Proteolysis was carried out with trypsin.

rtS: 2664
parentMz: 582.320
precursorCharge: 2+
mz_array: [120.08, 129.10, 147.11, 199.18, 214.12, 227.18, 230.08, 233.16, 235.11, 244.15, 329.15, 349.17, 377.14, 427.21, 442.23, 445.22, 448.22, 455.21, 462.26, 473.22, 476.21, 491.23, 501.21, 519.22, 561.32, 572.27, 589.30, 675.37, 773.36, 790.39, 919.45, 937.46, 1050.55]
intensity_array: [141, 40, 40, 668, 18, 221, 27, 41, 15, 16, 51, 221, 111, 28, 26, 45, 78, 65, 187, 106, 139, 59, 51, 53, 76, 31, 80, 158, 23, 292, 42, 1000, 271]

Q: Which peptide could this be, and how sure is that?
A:
#1 ILFDNVISDK, probability 99%

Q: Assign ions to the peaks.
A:
m/z 147.11: y1
m/z 349.17: y3
m/z 462.26: y4
m/z 675.37: y6
m/z 790.39: y7
m/z 937.46: y8
m/z 1050.55: y9
m/z 227.18: b2
m/z 129.10: y1-H2O
m/z 773.36: y7-NH3
m/z 919.45: y8-H2O
m/z 199.18: a2
m/z 214.12: internal-NV
m/z 329.15: internal-DNV
m/z 377.14: internal-FDN
m/z 442.23: internal-DNVI
m/z 476.21: internal-FDNV
m/z 120.08: imm. F

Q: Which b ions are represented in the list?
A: b2.